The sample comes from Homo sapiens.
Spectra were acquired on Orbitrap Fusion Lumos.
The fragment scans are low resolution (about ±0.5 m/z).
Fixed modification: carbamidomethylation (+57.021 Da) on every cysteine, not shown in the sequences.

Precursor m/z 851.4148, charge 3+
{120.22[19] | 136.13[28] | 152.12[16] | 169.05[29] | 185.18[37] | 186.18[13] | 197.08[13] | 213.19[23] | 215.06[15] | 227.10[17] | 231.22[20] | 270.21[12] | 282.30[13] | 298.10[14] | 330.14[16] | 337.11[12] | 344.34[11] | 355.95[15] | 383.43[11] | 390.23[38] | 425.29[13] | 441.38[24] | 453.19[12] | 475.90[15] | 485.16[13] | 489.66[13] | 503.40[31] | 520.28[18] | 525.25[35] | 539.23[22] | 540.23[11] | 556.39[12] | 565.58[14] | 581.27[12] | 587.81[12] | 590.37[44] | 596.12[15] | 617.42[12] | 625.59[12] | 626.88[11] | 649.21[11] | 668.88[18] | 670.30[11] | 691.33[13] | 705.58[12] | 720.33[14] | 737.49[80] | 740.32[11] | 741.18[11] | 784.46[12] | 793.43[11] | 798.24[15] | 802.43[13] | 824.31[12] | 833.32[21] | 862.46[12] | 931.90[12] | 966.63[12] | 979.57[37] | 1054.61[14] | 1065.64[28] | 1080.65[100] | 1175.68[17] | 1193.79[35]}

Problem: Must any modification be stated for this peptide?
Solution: Modified: yes (phosphorylation on T12).

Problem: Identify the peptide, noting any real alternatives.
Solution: LAPEEEAGGAGT[Phospho]PVITEIFSLGGTR
Confidence: 99%
Also possible: nothing close

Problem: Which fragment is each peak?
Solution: 120.22 -> imm F, 185.18 -> b2, 282.30 -> b3, 390.23 -> y4, 503.40 -> y5, 590.37 -> y6, 737.49 -> y7, 740.32 -> b7, 979.57 -> y9, 1080.65 -> y10, 1175.68 -> y11-H2O or y23-H2O++, 1193.79 -> y11

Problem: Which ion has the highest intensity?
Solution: The identity of the m/z 1080.65 peak is y10: the last 10 residues (TEIFSLGGTR), charge 1+.

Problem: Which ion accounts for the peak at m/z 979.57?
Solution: What appears at m/z 979.57 is y9, namely the last 9 residues (EIFSLGGTR), charge 1+.

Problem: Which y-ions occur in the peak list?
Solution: y4, y5, y6, y7, y9, y10 and y11.